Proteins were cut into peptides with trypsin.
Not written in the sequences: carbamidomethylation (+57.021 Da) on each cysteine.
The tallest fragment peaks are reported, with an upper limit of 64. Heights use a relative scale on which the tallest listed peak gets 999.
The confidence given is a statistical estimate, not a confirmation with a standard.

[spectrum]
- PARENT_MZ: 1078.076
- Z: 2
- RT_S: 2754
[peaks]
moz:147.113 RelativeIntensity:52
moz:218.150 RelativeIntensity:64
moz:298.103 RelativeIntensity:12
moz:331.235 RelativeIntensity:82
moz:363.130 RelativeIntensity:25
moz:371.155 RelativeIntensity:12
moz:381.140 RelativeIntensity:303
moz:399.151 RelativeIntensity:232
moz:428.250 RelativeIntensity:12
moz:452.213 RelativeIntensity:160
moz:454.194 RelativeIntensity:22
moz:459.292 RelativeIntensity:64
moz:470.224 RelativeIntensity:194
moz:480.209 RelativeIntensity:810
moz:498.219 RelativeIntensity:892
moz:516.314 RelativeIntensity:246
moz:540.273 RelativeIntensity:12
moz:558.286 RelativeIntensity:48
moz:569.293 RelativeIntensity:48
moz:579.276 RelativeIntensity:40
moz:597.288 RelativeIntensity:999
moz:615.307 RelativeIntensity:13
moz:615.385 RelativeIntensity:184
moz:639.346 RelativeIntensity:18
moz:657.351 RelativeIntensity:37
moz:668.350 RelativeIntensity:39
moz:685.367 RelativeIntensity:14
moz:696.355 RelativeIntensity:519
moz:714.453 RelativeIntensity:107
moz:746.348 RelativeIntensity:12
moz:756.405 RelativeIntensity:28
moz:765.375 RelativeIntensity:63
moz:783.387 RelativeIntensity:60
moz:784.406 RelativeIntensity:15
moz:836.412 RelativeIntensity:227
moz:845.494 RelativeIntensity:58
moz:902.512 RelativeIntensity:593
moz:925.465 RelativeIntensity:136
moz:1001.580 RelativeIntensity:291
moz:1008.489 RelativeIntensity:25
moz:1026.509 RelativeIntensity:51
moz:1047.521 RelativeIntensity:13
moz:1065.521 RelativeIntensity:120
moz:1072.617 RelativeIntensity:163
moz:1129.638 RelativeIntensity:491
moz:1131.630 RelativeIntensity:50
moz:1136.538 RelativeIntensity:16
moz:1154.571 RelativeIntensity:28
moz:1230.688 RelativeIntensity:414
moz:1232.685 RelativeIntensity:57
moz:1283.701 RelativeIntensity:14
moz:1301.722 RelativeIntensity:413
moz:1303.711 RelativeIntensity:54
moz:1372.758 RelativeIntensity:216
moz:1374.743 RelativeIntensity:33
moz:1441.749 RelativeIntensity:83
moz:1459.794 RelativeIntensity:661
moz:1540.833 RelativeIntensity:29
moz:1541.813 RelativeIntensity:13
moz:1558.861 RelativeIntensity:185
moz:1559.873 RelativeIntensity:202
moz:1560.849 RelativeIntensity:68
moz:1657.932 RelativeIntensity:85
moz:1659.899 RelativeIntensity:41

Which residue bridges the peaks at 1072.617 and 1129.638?
Observed 57.021, residue mass 57.021, matched to glycine (G).

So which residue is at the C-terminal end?
Lysine, written K.

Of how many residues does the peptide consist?
Peptide length = 23 residues.

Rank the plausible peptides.
(pyro)-QGETVVVSAATGAVGMVVGQLAK
Confidence in the match: 99%

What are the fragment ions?
y1+ 147.113
y2+ 218.150
b3+ 298.103
y3+ 331.235
a4+ 371.155
b4-H2O+ 381.140
b4+ 399.151
y4+ 459.292
a5+ 470.224
b5-H2O+ 480.209
b5+ 498.219
y5+ 516.314
a6+ 569.293
b6-H2O+ 579.276
b6+ 597.288
y6+ 615.385
b7+ 696.355
y7+ 714.453
b8-H2O+ 765.375
b8+ 783.387
b9-H2O+ 836.412
y8+ 845.494
y9+ 902.512
b10+ 925.465
y10+ 1001.580
b11+ 1026.509
b12-H2O+ 1065.521
y11+ 1072.617
y12+ 1129.638
b13+ 1154.571
y13+ 1230.688
y14+ 1301.722
y15+ 1372.758
y16+ 1459.794
y17+ 1558.861
y17+ isotope 1559.873
y18+ 1657.932

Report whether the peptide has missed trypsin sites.
It has none.

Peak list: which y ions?
y1, y2, y3, y4, y5, y6, y7, y8, y9, y10, y11, y12, y13, y14, y15, y16, y17 and y18.

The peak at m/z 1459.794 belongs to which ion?
The peak at m/z 1459.794 belongs to y16+, i.e. the last 16 residues (SAATGAVGMVVGQLAK), charge 1+.